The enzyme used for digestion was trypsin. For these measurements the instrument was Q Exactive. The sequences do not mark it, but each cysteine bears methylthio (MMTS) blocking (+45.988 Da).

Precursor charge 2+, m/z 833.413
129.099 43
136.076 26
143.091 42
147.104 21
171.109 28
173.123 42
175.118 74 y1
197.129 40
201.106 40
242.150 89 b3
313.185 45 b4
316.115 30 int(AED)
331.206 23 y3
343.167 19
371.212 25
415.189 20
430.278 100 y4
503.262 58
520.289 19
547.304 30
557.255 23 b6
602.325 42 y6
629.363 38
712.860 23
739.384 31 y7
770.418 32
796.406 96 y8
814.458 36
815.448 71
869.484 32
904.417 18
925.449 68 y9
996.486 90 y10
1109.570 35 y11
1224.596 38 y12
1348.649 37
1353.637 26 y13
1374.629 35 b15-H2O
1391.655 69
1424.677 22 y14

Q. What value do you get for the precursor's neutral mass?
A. 1664.811 Da [(m/z − 1.00728) × 2].

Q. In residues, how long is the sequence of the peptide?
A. Peptide length = 17 residues.

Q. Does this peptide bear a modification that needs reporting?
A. The answer is no.

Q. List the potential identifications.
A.
1. AAVAEDLAEGHGDVGVR (confidence 0.99)

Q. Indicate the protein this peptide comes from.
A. Malic enzyme (KY290_004049, A0ABQ7WUM5), residues 556 to 572; number of other genes with the same peptide: 1.

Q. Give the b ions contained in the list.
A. b3, b4 and b6.

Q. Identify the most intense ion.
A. The ion y4 gives the peak at m/z 430.278; it corresponds to the last 4 residues (VGVR), charge 1+.